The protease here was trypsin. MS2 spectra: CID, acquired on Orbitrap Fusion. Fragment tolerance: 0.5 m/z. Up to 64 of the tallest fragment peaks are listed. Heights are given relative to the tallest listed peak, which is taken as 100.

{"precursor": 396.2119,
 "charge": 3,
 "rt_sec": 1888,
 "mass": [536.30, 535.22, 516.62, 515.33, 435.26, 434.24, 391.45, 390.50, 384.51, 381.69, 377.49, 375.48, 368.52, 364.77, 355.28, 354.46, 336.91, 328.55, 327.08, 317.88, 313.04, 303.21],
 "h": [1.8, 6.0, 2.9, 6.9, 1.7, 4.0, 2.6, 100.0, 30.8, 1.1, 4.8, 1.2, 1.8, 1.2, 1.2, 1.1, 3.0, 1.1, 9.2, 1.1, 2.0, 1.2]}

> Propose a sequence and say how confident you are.
[TMT6plex]-AVDHTMQR
Confidence in the match: probable, 95%

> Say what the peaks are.
| m/z | ion |
|---|---|
| 327.08 | b4++ |
| 336.91 | y5++ |
| 377.49 | b5++ |
| 390.50 | p-H2O+++ |
| 434.24 | y3 |
| 435.26 | y3 isotope |
| 515.33 | b3 |
| 535.22 | y4 |
| 536.30 | y4 isotope |

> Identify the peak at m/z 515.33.
The signal at m/z 515.33 is annotated b3: the first 3 residues (AVD), charge 1+.

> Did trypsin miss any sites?
No.

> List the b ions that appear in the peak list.
b3, b4 and b5.

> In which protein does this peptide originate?
glycine dehydrogenase (aminomethyl-transferring) (PAPYR_3126, A0ABQ8UMW0), residues 113 to 120 (other genes whose proteins hold it: 1).